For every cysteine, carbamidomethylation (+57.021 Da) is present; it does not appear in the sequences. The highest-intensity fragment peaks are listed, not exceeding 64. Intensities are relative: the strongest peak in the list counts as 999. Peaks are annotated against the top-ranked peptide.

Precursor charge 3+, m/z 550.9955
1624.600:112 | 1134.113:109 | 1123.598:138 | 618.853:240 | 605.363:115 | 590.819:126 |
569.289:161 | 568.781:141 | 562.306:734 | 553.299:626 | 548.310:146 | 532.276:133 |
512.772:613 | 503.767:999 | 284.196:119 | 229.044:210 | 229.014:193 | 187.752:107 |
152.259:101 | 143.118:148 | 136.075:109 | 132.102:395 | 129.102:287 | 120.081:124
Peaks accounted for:
mz,ion
132.102,y(1) +L
512.772,b(10)++
1123.598,b(11) +V
562.306,b(11)++
618.853,b(12)++ +I
284.196,y(3)-H2O
503.767,b(10)-H2O++
553.299,b(11)-H2O++
Match: KSALSGHLETVILGLL (fairly high)
Mods: none | Elemental formula: C75H131N19O22 | Mass error: -4.2 ppm | Intensity explained: 62% | Cleavages seen: 4 of 15 | Neutral mass: 1649.965 Da | Order taken from the database: K1-T10, L13-L15

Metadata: Sampled organism(s): Homo sapiens. Experimental condition: material: frontal cortex; clinical group: Alzheimer's disease. Digest: Lys-N. The spectra come from Orbitrap Eclipse, and fragmentation was by HCD.